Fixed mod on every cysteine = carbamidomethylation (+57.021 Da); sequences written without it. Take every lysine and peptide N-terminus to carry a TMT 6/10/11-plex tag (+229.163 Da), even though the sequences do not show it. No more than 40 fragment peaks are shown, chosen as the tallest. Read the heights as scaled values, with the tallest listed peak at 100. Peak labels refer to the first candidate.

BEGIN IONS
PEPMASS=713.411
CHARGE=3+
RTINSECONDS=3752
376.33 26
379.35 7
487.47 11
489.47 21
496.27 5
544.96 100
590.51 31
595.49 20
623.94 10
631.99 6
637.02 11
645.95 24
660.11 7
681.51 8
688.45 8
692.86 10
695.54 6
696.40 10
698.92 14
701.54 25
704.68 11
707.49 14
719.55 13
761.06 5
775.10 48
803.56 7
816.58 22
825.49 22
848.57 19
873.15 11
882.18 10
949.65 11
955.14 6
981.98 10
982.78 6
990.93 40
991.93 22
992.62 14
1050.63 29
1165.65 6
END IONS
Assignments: {"376.33": "y1", "379.35": "b3^2", "487.47": "b5^2", "489.47": "y2", "544.96": "b6^2", "590.51": "y3", "595.49": "b7^2", "637.02": "b8-18^2", "645.95": "b8^2", "701.54": "y4-18 or b9-18^2", "707.49": "precursor-18^3", "719.55": "y4", "775.10": "b10^2", "816.58": "b11-18^2 or a4", "825.49": "b11^2", "848.57": "y5", "873.15": "b12-18^2", "882.18": "b12^2", "949.65": "y6", "1050.63": "y7", "1165.65": "y8"}
Candidate: KGLSEDTTEETLK (99%)
Molecular formula: C84[13C]12H163N18[15N]3O32
Calculated mass: 2137.2087 Da
Explained intensity: 70%
Bond coverage: 9 of 12
Protein match: Nucleolin (NCL, P19338)

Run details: In terms of species, the sample is from Homo sapiens. Sample conditions: run type: fraction series; strain: Jurkat; material: cells; health: T-cell acute lymphoblastic leukemia cell line; time: 4 hours; tmt channels: vehicle (DMSO) x3, ALV1 1 µM, ALV2 1 µM; fraction: 19. The protease here was trypsin. Instrument = Orbitrap Fusion Lumos; fragmentation = CID. Low-resolution MS/MS; allow 0.5 m/z on fragment masses.